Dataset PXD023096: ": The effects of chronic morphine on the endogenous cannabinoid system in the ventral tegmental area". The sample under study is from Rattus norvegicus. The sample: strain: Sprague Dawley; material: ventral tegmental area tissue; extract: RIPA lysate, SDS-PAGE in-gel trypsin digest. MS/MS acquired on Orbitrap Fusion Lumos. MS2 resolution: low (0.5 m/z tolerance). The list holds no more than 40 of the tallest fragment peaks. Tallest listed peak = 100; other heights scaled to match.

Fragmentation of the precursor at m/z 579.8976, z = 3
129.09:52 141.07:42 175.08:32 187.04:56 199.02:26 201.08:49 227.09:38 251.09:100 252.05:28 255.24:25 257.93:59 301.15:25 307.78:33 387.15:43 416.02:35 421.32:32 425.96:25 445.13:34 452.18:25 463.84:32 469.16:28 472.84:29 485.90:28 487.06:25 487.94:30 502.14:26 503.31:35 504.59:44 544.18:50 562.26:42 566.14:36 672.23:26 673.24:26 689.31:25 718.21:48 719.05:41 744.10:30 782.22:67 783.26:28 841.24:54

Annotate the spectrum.
y1+ (175.08), b2+ (187.04), b3+ (257.93), b4+ (387.15), y8++ (504.59), y9++ (562.26), y4+ (566.14), b13++ (718.21), y6+ (782.22), y6+ isotope (783.26)

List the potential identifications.
ADAELDDPESEDM(+15.99)ER 99%

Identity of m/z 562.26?
mz=562.26; ion=y9++; description=the last 9 residues (DPESEDMER), charge 2+

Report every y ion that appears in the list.
y1, y4, y6, y8 and y9.

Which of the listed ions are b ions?
b2, b3, b4 and b13.